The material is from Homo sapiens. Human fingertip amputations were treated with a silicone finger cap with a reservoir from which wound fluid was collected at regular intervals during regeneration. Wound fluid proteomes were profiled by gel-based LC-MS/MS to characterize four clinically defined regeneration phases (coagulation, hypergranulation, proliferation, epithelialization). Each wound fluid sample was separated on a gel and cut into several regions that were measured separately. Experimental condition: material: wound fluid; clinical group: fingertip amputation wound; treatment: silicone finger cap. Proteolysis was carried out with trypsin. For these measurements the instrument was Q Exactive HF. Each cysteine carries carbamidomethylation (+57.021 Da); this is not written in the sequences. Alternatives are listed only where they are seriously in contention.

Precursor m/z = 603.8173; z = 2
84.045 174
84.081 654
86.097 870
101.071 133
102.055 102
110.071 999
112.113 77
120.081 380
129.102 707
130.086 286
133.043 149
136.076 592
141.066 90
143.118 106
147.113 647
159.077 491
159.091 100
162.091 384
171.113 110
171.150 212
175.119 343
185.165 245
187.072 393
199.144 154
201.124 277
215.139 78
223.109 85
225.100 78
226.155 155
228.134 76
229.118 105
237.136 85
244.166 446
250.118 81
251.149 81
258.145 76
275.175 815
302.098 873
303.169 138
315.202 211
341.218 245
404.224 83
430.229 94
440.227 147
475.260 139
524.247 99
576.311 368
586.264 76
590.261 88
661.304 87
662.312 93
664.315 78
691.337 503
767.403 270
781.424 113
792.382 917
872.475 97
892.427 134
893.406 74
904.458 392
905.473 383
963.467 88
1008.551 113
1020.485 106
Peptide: (+26)-IYHSHIDAPK
Reliability: medium
Runners-up: nothing close
Annotated peaks: 110.07 -> imm. H | 86.10 -> imm. L/I | 275.18 -> a2 | 129.10 -> y1-H2O | 84.08 -> imm. K-NH3 | 147.11 -> y1 | 136.08 -> imm. Y | 244.17 -> y2 | 904.46 -> y8 | 130.09 -> y1-NH3 | 767.40 -> y7 | 315.20 -> y3 | 226.16 -> y2-H2O | 440.23 -> b3 | 303.17 -> b2 | 892.43 -> b7 | 430.23 -> y4 | 963.47 -> b8 | 664.32 -> b5 | 112.11 -> a1